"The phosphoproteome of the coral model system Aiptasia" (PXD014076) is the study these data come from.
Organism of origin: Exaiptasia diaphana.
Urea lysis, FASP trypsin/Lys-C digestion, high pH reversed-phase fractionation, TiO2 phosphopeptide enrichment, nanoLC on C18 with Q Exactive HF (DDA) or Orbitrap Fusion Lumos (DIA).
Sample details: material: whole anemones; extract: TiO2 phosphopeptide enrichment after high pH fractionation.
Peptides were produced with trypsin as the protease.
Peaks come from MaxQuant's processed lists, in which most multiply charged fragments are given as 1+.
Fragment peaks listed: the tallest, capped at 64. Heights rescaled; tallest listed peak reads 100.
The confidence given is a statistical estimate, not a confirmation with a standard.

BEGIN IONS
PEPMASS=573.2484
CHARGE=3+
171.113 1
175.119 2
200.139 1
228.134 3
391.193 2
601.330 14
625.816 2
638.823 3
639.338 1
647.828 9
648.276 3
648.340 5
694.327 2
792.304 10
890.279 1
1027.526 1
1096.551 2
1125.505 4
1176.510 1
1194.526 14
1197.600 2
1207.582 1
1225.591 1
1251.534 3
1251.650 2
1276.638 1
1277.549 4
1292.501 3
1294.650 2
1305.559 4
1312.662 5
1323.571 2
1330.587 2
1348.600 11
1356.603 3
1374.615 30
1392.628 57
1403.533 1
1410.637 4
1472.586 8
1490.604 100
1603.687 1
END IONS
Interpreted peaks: 175.119 y1+ +R; 391.193 y3+ +SE; 601.330 y5+ +PI; 1125.505 y9+; 1292.501 y10+ +S(+79.97); 1490.604 y12+ +PT; 1603.687 y13+ +I; 228.134 b3+ +GGI; 1027.526 y9-H3PO4+; 1194.526 y10-H3PO4+; 1392.628 y12-H3PO4+; 1472.586 y12-H2O+; 200.139 a3+; 171.113 int GI
Peptide: GGIPTS(+79.97)SRNS(+79.97)PISER, moderate, 80%; alternatively GGIPTS(+79.97)S(+79.97)RNSPISER, very low, 10%; alternatively GGIPTSS(+79.97)RNS(+79.97)PISER, very low, 10%
Protein match: Membrane-associated guanylate kinase, WW and PDZ domain-containing protein 2-like (A0A913XPW5)
Residues: 613-627
Protein's organism: Exaiptasia diaphana
Observed mass: 1716.723 Da